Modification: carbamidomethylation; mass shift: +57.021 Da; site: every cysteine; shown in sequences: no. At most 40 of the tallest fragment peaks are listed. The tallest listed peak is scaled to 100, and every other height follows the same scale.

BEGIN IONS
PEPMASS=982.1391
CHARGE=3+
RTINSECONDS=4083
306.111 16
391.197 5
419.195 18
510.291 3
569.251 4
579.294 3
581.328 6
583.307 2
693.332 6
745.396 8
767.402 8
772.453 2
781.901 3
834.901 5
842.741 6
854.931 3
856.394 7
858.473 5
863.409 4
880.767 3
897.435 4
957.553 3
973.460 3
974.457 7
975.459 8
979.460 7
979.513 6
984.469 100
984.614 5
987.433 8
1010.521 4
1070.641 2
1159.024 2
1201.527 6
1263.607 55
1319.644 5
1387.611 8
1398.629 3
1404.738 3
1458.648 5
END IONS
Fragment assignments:
y25++: 1263.607
b4: 419.195
b3: 306.111
Leading candidate: ASM[Oxidation]IPGGSESIMYGTVMGSIGALHAFTSR 60%
Observed mass: 2943.395 Da

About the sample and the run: The sample derives from Arabidopsis thaliana. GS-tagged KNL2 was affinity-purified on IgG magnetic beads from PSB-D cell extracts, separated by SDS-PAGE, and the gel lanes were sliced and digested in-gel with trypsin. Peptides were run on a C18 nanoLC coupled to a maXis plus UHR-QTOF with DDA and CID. Proteolytic enzyme: trypsin. MS used: maXis.